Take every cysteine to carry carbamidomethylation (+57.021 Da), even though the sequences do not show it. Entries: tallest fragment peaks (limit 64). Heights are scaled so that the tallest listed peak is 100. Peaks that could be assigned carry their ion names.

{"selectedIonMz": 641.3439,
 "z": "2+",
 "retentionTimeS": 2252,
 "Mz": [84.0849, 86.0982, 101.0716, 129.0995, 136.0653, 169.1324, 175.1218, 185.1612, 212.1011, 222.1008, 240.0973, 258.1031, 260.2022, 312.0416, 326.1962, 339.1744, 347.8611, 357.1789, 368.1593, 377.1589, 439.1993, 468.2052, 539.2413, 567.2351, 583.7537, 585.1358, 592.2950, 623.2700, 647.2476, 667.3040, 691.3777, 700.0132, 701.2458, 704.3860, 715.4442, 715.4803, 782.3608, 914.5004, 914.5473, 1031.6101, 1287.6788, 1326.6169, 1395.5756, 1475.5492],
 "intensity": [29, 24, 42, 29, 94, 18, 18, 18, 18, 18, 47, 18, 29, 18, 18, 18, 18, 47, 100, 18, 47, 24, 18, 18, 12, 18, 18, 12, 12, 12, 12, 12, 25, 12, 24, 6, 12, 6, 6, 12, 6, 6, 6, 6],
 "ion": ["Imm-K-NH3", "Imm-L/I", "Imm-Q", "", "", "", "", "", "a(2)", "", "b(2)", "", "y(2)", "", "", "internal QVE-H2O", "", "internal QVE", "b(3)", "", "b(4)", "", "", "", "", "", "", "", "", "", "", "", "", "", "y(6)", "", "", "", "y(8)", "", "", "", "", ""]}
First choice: (pyro)-QQQAQVEQVLK
Match probability: 99%
Formula: C55H92N16O19
Error: +0.6 ppm
Intensity explained: 44%
Cleavages seen: 5 of 10
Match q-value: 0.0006
Measured neutral mass: 1280.673 Da
Order taken from the database: Q1-Q2, V6-V9, L10-K11

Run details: The sample was digested using trypsin.